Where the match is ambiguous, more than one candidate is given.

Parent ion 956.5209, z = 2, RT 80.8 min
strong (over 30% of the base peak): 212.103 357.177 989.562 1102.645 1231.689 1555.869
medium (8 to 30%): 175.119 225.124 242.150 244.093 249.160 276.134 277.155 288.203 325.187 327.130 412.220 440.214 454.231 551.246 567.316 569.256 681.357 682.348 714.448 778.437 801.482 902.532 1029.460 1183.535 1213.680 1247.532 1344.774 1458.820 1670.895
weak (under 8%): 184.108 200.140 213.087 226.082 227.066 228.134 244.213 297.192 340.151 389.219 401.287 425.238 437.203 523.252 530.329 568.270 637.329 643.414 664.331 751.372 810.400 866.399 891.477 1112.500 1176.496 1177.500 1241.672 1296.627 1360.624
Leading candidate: IQDPNIEISTSAIELLR
Chance of being right: 0.99
Mods: none
Elemental formula: C83H142N22O29
Bonds covered: 15 of 16
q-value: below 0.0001
Source protein: 19S cap proteasome S2 subunit (EHI_198010, C4MB71)
Location: 29-45
Organism: Entamoeba histolytica
Observed mass: 1911.027 Da
Stretches of unproven order: I1-Q2
Peak assignments:
175.119 → y1+
184.108 → int PN-CO
200.140 → int NI-CO
212.103 → int PN
213.087 → int DP
225.124 → b2-NH3+
228.134 → int NI
242.150 → b2+
244.093 → int QD
288.203 → y2+
325.187 → int PNI
327.130 → int DPN
340.151 → b3-NH3+
357.177 → b3+
401.287 → y3+
437.203 → b4-NH3+
440.214 → int DPNI
454.231 → b4+
530.329 → y4+
551.246 → b5-NH3+
567.316 → int PNIEI
568.270 → b5+
643.414 → y5+
664.331 → b6-NH3+
681.357 → b6+
714.448 → y6+
778.437 → y14++
801.482 → y7+
810.400 → b7+
902.532 → y8+
989.562 → y9+
1102.645 → y10+
1213.680 → y11-H2O+
1231.689 → y11+
1344.774 → y12+
1458.820 → y13+
1555.869 → y14+
1670.895 → y15+
Apparently also in the isolation window: YIFQLAM(+15.99)YDNSFDIR (2+, m/z 956.45): b2+ 277.155, y5+ 637.329, y6+ 751.372, y7+ 866.399, y8+ 1029.460, y9+ 1176.496, y10+ 1247.532, y11+ 1360.624

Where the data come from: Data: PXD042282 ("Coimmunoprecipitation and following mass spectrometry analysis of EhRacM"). The specimen is from Entamoeba histolytica HM-1:IMSS. Conditions of this sample: strain: HM-1:IMSS; material: trophozoites; genotype: HA-EhRacM overexpression; treatment: DSP crosslinking; medium: BIS medium; extract: anti-HA co-immunoprecipitation eluate. Protein cleavage by trypsin. Instrument: Orbitrap Fusion Lumos.